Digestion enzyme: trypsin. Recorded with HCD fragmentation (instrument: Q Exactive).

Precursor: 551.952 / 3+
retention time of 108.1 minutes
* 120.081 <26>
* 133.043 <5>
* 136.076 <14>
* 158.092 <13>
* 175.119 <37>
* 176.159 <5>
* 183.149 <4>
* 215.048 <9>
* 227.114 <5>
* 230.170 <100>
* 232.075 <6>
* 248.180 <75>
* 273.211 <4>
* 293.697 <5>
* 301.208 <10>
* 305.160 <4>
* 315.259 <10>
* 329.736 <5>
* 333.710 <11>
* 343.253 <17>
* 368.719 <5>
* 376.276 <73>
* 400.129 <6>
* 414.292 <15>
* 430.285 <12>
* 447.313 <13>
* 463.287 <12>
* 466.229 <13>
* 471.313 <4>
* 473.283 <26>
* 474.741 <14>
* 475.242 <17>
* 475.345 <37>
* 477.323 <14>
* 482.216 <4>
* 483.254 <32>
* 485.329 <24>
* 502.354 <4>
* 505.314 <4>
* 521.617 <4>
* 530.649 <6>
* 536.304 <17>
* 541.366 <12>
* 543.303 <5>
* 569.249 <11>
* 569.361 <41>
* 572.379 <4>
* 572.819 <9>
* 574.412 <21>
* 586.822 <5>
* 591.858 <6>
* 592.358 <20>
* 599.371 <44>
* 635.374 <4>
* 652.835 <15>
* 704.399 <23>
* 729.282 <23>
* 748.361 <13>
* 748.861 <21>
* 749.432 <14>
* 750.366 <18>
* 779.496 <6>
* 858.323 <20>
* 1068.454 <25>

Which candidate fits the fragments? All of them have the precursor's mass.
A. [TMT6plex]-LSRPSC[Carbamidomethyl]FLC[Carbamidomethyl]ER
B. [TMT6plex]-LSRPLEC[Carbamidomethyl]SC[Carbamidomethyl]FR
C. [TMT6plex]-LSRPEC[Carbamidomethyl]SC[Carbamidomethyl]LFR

Which one? B, [TMT6plex]-LSRPLEC[Carbamidomethyl]SC[Carbamidomethyl]FR. Compare the matched b and y ions: 5 for A, 12 for B and 5 for C.

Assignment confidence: very high
Fragment ions: imm(F) 120.081, imm(C(cam)) 133.043, y1-NH3 158.092, y1 175.119, cleaved tag 230.170, b3^2 293.697, y2-NH3 305.160, a1 315.259, b4-NH3^2 333.710, b1 343.253, b2 430.285, b6^2 463.287, y3 482.216, b7^2 543.303, y4 569.249, b3-NH3 569.361, b8^2 586.822, y5 729.282, b5-NH3 779.496, y6 858.323, y8 1068.454